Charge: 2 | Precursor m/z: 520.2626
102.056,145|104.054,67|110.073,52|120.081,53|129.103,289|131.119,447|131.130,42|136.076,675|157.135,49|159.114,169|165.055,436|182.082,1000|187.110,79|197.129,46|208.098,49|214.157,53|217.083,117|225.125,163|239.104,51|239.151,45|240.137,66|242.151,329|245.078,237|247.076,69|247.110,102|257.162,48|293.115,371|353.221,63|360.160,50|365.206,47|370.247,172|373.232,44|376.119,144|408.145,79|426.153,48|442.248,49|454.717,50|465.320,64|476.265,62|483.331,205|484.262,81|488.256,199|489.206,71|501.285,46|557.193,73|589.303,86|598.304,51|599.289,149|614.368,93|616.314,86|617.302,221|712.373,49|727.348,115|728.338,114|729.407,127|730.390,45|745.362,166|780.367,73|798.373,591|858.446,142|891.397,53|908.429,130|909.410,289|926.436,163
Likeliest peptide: LQKIMDEY
Match confidence: secure
Modified residues: none
Chemical formula: C46H74N10O15S
Theoretical neutral mass: 1038.5056 Da
Error: +4.9 ppm
Matched intensity: 66%
Backbone bonds with an ion: 7 of 7
Specificity: one end was not made by the enzyme
Residues whose order the peaks leave open: none
Interpreted peaks:
- 182.08: y1
- 136.08: immonium Y
- 798.37: y6
- 293.12: y2-H2O
- 242.15: b2
- 909.41: y7-NH3
- 245.08: int DE
- 483.33: b4
- 488.26: int KIMD
- 370.25: b3
- 926.44: y7
- 225.13: b2-NH3
- 102.06: immonium E
- 376.12: int MDE
- 858.45: b7
- 908.43: y7-H2O
- 729.41: b6
- 217.08: int DE-CO
- 614.37: b5
- 408.15: y3-H2O
- 557.19: y4
- 780.37: y6-H2O
- 489.21: int IMDE
- 247.08: int MD
- 104.05: immonium M
- 465.32: b4-H2O
- 353.22: b3-NH3
- 214.16: a2
- 360.16: int IMD
- 454.72: y7-H2O^2
- 712.37: b6-NH3
- 257.16: int QK
- 426.15: y3
- 365.21: b6^2
- 501.29: int QKIM
- 373.23: int KIM

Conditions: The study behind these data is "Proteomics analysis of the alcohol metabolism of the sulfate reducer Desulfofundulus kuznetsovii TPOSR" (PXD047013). The biological material was derived from Desulfofundulus sp. TPOSR. Experimental condition: strain: TPOSR (DSM 110707); genome: GCF_011393055.1; material: cells; time: mid-exponential phase. Proteins were digested with trypsin. Run on Orbitrap Exploris 480, fragmented with HCD.